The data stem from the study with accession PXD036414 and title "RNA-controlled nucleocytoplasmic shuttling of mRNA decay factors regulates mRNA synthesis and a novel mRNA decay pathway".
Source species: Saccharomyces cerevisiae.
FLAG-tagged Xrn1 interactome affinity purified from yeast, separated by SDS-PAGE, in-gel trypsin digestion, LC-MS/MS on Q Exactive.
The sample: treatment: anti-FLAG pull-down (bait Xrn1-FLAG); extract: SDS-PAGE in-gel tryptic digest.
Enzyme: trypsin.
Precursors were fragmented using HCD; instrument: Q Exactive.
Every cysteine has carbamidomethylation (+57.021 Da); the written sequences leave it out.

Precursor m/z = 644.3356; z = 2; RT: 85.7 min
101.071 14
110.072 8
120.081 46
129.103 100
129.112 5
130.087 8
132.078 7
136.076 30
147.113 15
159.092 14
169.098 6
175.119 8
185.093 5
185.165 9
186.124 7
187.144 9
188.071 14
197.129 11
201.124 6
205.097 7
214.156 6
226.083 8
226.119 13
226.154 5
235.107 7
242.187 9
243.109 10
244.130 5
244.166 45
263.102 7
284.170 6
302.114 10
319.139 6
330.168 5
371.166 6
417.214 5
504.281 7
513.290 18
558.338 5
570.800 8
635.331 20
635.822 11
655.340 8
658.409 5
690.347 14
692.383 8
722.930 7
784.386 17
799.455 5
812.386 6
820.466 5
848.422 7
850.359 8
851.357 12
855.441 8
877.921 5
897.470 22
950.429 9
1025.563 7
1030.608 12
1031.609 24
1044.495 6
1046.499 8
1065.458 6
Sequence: FDKLETYFPK 99%
Theoretical neutral mass: 1286.6547 Da | Mass error: +1.5 ppm | Share of listed intensity explained: 51% | Cleavages seen: 7 of 9 | Protein match: Nucleolar pre-ribosomal-associated protein 2 (URB2, P47108) | Protein positions: 38-47 | Species: Saccharomyces cerevisiae | Precursor neutral mass: 1286.657 Da | Order taken from the database: T6-F8
Peaks accounted for:
- 147.11: y1
- 244.17: y2
- 655.34: y5
- 784.39: y6
- 897.47: y7
- 1025.56: y8
- 513.29: y8^2+
- 570.80: y9^2+
- 263.10: b2
- 504.28: b4
- 1044.50: b8
- 129.10: y1-18
- 130.09: y1-17
- 226.15: y2-18
- 235.11: a2
- 635.33: precursor-18^2+
- 635.82: precursor-17^2+
- 120.08: Imm-F
- 136.08: Imm-Y